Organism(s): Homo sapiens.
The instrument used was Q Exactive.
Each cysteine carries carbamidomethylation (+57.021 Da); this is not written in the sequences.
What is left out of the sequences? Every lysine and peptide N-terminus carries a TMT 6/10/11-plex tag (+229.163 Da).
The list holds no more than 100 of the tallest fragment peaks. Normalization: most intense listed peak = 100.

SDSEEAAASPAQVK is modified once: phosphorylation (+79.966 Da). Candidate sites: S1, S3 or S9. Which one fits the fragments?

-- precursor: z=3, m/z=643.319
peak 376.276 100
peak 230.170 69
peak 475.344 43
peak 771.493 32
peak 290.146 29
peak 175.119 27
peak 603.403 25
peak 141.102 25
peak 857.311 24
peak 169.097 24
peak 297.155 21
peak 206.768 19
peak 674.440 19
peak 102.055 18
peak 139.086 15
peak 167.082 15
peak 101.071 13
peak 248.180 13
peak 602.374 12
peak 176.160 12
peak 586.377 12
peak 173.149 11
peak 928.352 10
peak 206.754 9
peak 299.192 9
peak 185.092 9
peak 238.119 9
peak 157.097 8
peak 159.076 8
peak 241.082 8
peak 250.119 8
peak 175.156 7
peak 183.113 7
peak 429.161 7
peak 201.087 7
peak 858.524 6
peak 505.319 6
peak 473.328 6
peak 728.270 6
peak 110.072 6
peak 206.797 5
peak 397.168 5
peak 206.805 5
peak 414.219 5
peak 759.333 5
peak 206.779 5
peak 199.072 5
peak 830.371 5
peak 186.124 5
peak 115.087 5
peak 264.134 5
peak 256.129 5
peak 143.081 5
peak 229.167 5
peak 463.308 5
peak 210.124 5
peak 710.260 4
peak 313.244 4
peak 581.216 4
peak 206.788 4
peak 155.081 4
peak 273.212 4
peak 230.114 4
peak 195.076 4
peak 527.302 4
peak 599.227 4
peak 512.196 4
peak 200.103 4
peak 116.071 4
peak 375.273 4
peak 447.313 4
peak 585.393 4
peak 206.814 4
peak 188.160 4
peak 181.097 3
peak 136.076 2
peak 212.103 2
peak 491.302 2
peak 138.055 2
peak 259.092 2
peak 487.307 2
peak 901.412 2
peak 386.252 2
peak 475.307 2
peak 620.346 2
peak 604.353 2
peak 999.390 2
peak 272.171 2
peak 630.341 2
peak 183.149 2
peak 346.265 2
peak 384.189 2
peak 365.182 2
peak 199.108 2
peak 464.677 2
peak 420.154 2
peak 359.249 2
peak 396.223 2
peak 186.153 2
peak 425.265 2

The peptide is S[Phospho]DSEEAAASPAQVK; the site is S1. b1 at 397.168 and b2 at 512.196 can be explained by S1 but not by S3. Localization to S1 is in line with b5 at 857.311, y6 at 858.524 and b6 at 928.352; localization to S9 is not.

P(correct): 98%
Labelled peaks: 376.276 y1 | 475.344 y2 | 603.403 y3 | 674.440 y4 | 771.493 y5 | 386.252 y5++ | 858.524 y6 | 397.168 b1 | 512.196 b2 | 599.227 b3 | 728.270 b4 | 857.311 b5 | 928.352 b6 | 999.390 b7 | 359.249 y1-NH3 | 585.393 y3-H2O | 586.377 y3-NH3 | 414.219 b2-H3PO4 | 581.216 b3-H2O | 710.260 b4-H2O | 759.333 b5-H3PO4 | 830.371 b6-H3PO4 | 901.412 b7-H3PO4 | 212.103 AAS-H2O internal | 230.114 AAS internal | 238.119 ASP-H2O internal | 256.129 ASP internal | 297.155 PAQ internal | 384.189 SPAQ internal | 396.223 PAQV internal | 101.071 immonium Q | 102.055 immonium E | 230.170 tag ion